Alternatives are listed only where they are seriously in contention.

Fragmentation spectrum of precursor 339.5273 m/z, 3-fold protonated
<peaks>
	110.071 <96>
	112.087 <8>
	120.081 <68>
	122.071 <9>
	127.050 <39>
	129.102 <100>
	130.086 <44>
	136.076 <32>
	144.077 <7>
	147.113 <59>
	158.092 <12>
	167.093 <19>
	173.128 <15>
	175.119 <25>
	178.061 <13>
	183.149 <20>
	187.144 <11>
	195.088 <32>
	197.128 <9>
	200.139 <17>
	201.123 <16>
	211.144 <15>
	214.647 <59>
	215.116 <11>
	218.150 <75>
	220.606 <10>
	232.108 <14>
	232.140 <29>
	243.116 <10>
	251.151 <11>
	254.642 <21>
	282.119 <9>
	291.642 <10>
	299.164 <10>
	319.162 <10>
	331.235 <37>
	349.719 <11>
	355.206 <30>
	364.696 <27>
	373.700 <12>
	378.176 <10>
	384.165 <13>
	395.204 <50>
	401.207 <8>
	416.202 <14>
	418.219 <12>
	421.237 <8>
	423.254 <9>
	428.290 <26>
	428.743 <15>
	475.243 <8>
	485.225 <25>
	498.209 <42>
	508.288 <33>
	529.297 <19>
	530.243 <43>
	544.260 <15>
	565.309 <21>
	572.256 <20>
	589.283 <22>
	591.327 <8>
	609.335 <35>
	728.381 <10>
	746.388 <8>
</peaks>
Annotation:
  147.113 y1+ +K
  218.150 y2+ +A
  331.235 y3+ +L
  428.290 y4+ +P
  214.647 y4++
  349.719 y6++ +RN
  423.254 y7++ +F
  475.243 b3+ +(cam)-NFR
  589.283 b4+ +N
  129.102 y1-H2O+
  130.086 y1-NH3+
  200.139 y2-H2O+
  201.123 y2-NH3+
  572.256 b4-NH3+
  144.077 a1+
  418.219 internal-FRN
  112.087 immonium R-NH3
  120.081 immonium F
Peptide call: (cam)-NFRNPLAK, fairly confident, 85% / another sequence or form, doubtful, 15%
Modifications: carbamidomethylation on the N-terminus; Elemental formula: C45H73N15O12; Theoretical neutral mass: 1015.5563 Da; Precursor mass error: +3.7 ppm; Observed mass: 1015.560 Da; Residues the ladder does not order: none

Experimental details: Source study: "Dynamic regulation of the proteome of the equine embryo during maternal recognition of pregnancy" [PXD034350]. The sample derives from Equus caballus. The study examines how the proteome and transcriptome of the equine embryo change during maternal recognition of pregnancy. Embryos were collected by uterine flushing from mares on days 10 to 13 after ovulation, and proteins were compared mainly between small (≤5 mm) and large (≥7 mm) embryos. Conditions of this sample: material: embryo (conceptus). Enzyme used for proteolysis: trypsin. The fragmentation method was HCD, and the measurements were made on Q Exactive HF.